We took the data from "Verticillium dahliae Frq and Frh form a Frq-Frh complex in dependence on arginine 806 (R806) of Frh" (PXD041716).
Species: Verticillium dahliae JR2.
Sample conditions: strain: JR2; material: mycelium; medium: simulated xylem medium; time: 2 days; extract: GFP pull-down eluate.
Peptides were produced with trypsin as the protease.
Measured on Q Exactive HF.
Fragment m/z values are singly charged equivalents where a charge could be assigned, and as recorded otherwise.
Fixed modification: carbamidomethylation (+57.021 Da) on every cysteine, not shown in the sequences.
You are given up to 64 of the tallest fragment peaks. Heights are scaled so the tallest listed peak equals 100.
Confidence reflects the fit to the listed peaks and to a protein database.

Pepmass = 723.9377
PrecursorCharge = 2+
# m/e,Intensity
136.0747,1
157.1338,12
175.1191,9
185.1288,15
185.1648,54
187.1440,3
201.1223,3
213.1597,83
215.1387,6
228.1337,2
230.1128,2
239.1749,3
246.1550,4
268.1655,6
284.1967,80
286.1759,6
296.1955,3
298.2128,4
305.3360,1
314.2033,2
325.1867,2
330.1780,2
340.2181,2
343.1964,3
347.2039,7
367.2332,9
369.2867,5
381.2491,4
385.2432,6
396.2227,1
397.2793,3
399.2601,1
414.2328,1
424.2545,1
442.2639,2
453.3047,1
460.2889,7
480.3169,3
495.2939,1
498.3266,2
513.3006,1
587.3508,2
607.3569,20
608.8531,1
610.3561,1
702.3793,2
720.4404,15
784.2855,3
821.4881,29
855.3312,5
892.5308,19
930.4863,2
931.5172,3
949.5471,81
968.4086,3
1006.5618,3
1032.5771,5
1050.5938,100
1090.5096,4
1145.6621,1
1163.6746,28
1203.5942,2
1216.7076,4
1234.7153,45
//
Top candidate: VLALTGATLFLTAR, 99%
Elemental formula: C67H115N17O18
Precursor error: +0.2 ppm
Intensity explained: 90%
Cleavages seen: 12 of 13
Stretches of unproven order: V1-L2
Assigned peaks: y1 = 175.1191, y2 = 246.1550, y3 = 347.2039, y4 = 460.2889, y5 = 607.3569, y6 = 720.4404, y7 = 821.4881, y8 = 892.5308, y9 = 949.5471, y10 = 1050.5938, y11 = 1163.6746, y12 = 1234.7153, b2 = 213.1597, b3 = 284.1967, b4 = 397.2793, b5 = 498.3266, y3-NH3 = 330.1780, y10-H2O = 1032.5771, y11-H2O = 1145.6621, y12-H2O = 1216.7076, y12-H2O^2 = 608.8531, b5-H2O = 480.3169, a2 = 185.1648, a4 = 369.2867, int LA-CO = 157.1338, int LA = 185.1288, int LT-CO = 187.1440, int LT = 215.1387, int TGA = 230.1128, int ALT-H2O = 268.1655, int ALT = 286.1759, int LAL = 298.2128, int ALTG = 343.1964, int LALT = 399.2601